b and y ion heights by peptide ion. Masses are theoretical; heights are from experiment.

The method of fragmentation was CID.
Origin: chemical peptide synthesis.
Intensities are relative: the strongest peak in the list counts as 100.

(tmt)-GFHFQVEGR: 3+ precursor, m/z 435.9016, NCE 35
> 175.119 3 [y1]
> 230.629 2 [y4++]
> 232.140 24 [y2]
> 286.163 52 [b3++]
> 287.192 8 [b1]
> 294.659 2 [y5++]
> 359.697 40 [b4++]
> 361.183 23 [y3]
> 368.193 38 [y6++]
> 423.727 71 [b5++]
> 460.251 64 [y4]
> 473.261 18 [b6++]
> 510.257 1 [y8++]
> 537.782 30 [b7++]
> 566.293 5 [b8++]
> 571.319 100 [b3]
> 588.310 48 [y5]
> 718.387 10 [b4]
> 735.378 18 [y6]

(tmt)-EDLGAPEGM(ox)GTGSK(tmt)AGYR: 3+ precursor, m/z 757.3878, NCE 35
> 474.240 100 [b2]
> 665.343 50 [y11++]
> 715.382 75 [b5]
> 729.864 25 [y12++]
> 778.390 25 [y13++]
> 898.962 50 [y16++]
> 941.478 50 [b7]

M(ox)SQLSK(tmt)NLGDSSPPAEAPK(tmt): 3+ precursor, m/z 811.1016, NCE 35
> 363.133 1 [b3]
> 376.276 7 [y1]
> 421.253 2 [y6++]
> 460.757 2 [b6++]
> 469.779 100 [y7++]
> 473.328 26 [y2]
> 513.295 3 [y8++]
> 544.366 12 [y3]
> 556.811 1 [y9++]
> 563.249 1 [b5]
> 574.321 5 [b8++]
> 602.831 1 [b9++]
> 642.835 2 [y11++]
> 660.345 8 [b10++]
> 673.408 8 [y4]
> 699.377 2 [y12++]
> 703.861 4 [b11++]
> 744.445 6 [y5]
> 747.377 19 [b12++]
> 756.399 3 [y13++]
> 795.903 4 [b13++]
> 841.498 15 [y6]
> 844.430 3 [b14++]
> 879.948 2 [b15++]
> 920.507 2 [b6]
> 935.028 5 [y14++]
> 938.551 35 [y7]
> 944.470 9 [b16++]
> 978.544 5 [y15++]
> 979.988 10 [b17++]
> 1025.583 4 [y8]
> 1034.550 1 [b7]
> 1035.086 3 [y16++]
> 1112.615 4 [y9]
> 1147.634 2 [b8]
> 1284.663 2 [y11]
> 1319.683 1 [b10]
> 1406.715 1 [b11]
> 1493.747 22 [b12]

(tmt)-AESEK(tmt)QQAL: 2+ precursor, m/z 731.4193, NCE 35
> 301.207 4 [b1]
> 430.250 15 [b2]
> 502.295 8 [b5++]
> 517.282 3 [b3]
> 566.324 29 [b6++]
> 630.353 92 [b7++]
> 646.325 13 [b4]
> 665.872 100 [b8++]
> 816.514 13 [y5]
> 945.557 5 [y6]
> 1003.582 4 [b5]
> 1032.589 18 [y7]
> 1131.641 3 [b6]
> 1161.631 10 [y8]

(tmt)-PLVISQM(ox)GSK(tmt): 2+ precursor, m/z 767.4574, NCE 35
> 376.276 25 [y1]
> 440.307 55 [b2]
> 441.731 1 [y6++]
> 463.308 9 [y2]
> 520.329 29 [y3]
> 539.375 100 [b3]
> 604.350 10 [y9++]
> 652.460 79 [b4]
> 667.365 14 [y4]
> 739.492 43 [b5]
> 795.423 8 [y5]
> 867.550 24 [b6]
> 882.455 54 [y6]
> 995.539 50 [y7]
> 1014.586 11 [b7]
> 1071.607 4 [b8]
> 1094.608 24 [y8]
> 1158.639 9 [b9]
> 1207.692 4 [y9]

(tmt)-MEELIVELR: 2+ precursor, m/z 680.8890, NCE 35
> 288.203 72 [y2]
> 361.211 10 [b1]
> 417.246 2 [y3]
> 490.253 18 [b2]
> 516.314 5 [y4]
> 619.296 23 [b3]
> 629.398 7 [y5]
> 732.380 29 [b4]
> 742.482 19 [y6]
> 845.464 49 [b5]
> 871.525 19 [y7]
> 944.532 34 [b6]
> 1000.567 18 [y8]
> 1073.575 100 [b7]
> 1186.659 13 [b8]

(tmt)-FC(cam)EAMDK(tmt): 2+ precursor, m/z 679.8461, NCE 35
> 376.276 93 [y1]
> 377.239 23 [b1]
> 491.303 13 [y2]
> 537.269 10 [b2]
> 622.343 17 [y3]
> 693.380 23 [y4]
> 737.349 10 [b4]
> 822.423 7 [y5]
> 868.389 10 [b5]
> 982.453 27 [y6]
> 983.416 100 [b6]

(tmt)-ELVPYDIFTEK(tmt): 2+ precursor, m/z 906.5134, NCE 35
> 359.213 23 [b1]
> 376.276 9 [y1]
> 472.297 46 [b2]
> 505.318 4 [y2]
> 571.365 60 [b3]
> 572.808 11 [y7++]
> 606.366 7 [y3]
> 753.434 10 [y4]
> 831.481 3 [b5]
> 866.518 28 [y5]
> 946.508 21 [b6]
> 981.545 5 [y6]
> 1059.592 4 [b7]
> 1144.609 2 [y7]
> 1206.661 3 [b8]
> 1241.661 100 [y8]
> 1340.730 9 [y9]
> 1436.751 3 [b10]
> 1453.814 5 [y10]

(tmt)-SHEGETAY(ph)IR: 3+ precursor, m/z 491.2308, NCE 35
> 144.605 1 [y2++]
> 175.119 15 [y1]
> 227.634 10 [b2++]
> 266.120 4 [y3++]
> 288.203 19 [y2]
> 292.156 55 [b3++]
> 301.639 5 [y4++]
> 317.202 7 [b1]
> 320.666 64 [b4++]
> 352.162 20 [y5++]
> 385.188 93 [b5++]
> 435.711 41 [b6++]
> 445.194 10 [y7++]
> 454.261 100 [b2]
> 471.230 95 [b7++]
> 509.716 7 [y8++]
> 531.233 60 [y3]
> 578.245 3 [y9++]
> 583.304 19 [b3]
> 592.745 9 [b8++]
> 602.270 65 [y4]
> 640.325 9 [b4]
> 649.287 20 [b9++]
> 703.317 76 [y5]
> 769.368 14 [b5]
> 832.360 7 [y6]
> 889.382 24 [y7]
> 1018.424 1 [y8]

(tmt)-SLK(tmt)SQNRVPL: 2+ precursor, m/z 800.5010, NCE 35
> 317.202 1 [b1]
> 328.223 2 [y3]
> 430.286 2 [b2]
> 484.324 3 [y4]
> 501.821 2 [b5++]
> 558.843 4 [b6++]
> 585.861 4 [y8++]
> 598.367 4 [y5]
> 636.893 100 [b7++]
> 642.404 4 [y9++]
> 686.427 74 [b8++]
> 726.426 7 [y6]
> 734.954 9 [b9++]
> 787.544 11 [b3]
> 813.458 5 [y7]
> 874.576 3 [b4]
> 1002.635 3 [b5]
> 1116.678 6 [b6]
> 1170.716 3 [y8]
> 1272.779 3 [b7]
> 1283.800 4 [y9]
> 1371.847 5 [b8]

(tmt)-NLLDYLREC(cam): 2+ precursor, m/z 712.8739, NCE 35
> 289.142 1 [y4++]
> 344.213 12 [b1]
> 428.187 1 [y6++]
> 457.297 11 [b2]
> 464.192 4 [y3]
> 484.729 3 [y7++]
> 541.271 2 [y8++]
> 559.332 20 [b7++]
> 570.381 10 [b3]
> 577.276 2 [y4]
> 623.853 29 [b8++]
> 685.408 100 [b4]
> 740.340 91 [y5]
> 848.472 9 [b5]
> 855.367 11 [y6]
> 961.556 9 [b6]
> 968.451 12 [y7]
> 1081.535 8 [y8]

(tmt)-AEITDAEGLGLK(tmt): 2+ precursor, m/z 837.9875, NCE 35
> 301.207 6 [b1]
> 376.276 20 [y1]
> 430.250 29 [b2]
> 489.360 9 [y2]
> 543.334 15 [b3]
> 546.381 31 [y3]
> 644.382 9 [b4]
> 659.465 7 [y4]
> 687.888 2 [y11++]
> 716.487 49 [y5]
> 759.409 100 [b5]
> 830.446 10 [b6]
> 845.529 6 [y6]
> 916.567 82 [y7]
> 959.488 38 [b7]
> 1016.510 12 [b8]
> 1031.593 15 [y8]
> 1129.594 21 [b9]
> 1132.641 30 [y9]
> 1186.615 13 [b10]
> 1245.725 17 [y10]
> 1299.699 14 [b11]
> 1374.768 11 [y11]

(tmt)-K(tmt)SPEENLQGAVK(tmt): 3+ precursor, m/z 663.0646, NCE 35
> 294.218 1 [b1++]
> 337.734 4 [b2++]
> 376.276 27 [y1]
> 450.781 20 [b4++]
> 475.344 25 [y2]
> 515.303 28 [b5++]
> 546.381 13 [y3]
> 572.324 54 [b6++]
> 587.428 5 [b1]
> 603.403 71 [y4]
> 628.866 50 [b7++]
> 674.460 3 [b2]
> 692.895 100 [b8++]
> 700.883 1 [y11++]
> 721.406 18 [b9++]
> 731.461 26 [y5]
> 756.925 24 [b10++]
> 806.459 20 [b11++]
> 844.545 8 [y6]
> 900.555 3 [b4]
> 958.588 6 [y7]
> 1029.598 3 [b5]
> 1087.631 3 [y8]
> 1143.641 4 [b6]
> 1256.725 4 [b7]
> 1313.726 2 [y10]
> 1400.758 1 [y11]

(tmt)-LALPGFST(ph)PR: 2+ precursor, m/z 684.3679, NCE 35
> 272.172 100 [y2]
> 343.254 15 [b1]
> 344.147 4 [y5++]
> 414.291 22 [b2]
> 513.244 2 [y9++]
> 527.375 50 [b3]
> 540.218 6 [y4]
> 624.428 4 [b4]
> 744.308 9 [y6]
> 828.518 9 [b6]
> 841.360 20 [y7]
> 915.550 4 [b7]
> 954.444 3 [y8]
> 1025.482 7 [y9]
> 1096.564 3 [b8]
> 1193.617 2 [b9]